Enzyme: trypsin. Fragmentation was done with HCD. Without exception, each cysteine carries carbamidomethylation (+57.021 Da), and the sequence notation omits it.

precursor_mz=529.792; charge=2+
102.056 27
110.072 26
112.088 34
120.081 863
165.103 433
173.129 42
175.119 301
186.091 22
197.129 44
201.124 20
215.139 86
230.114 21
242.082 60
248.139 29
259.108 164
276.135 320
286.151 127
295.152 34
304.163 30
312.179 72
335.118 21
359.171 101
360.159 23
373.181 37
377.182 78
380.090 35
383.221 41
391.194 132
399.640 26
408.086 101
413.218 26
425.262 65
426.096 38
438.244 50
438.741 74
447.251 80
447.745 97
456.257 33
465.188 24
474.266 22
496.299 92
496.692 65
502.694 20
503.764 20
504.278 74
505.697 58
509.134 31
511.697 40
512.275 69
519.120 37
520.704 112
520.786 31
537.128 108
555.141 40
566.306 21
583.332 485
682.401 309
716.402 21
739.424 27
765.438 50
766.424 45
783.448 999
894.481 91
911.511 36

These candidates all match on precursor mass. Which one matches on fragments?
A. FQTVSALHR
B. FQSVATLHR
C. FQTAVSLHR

It's A: FQTVSALHR. Per candidate, the matched b and y ions number 11 for A, 7 for B and 9 for C.

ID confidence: 99%
Explained peaks: imm(H) at 110.072, imm(R-NH3) at 112.088, imm(F) at 120.081, internal-TV-CO at 173.129, y1 at 175.119, internal-TV at 201.124, internal-QT at 230.114, a2 at 248.139, b2-NH3 at 259.108, b2 at 276.135, y2-NH3 at 295.152, y2 at 312.179, b3-H2O at 359.171, b3-NH3 at 360.159, b3 at 377.182, y7-H2O 2+ at 383.221, y3 at 425.262, y8-H2O 2+ at 447.251, y8-NH3 2+ at 447.745, y8 2+ at 456.257, y4 at 496.299, p-H2O 2+ at 520.786, y5-NH3 at 566.306, y5 at 583.332, y6 at 682.401, y7-H2O at 765.438, y7-NH3 at 766.424, y7 at 783.448, y8-NH3 at 894.481, y8 at 911.511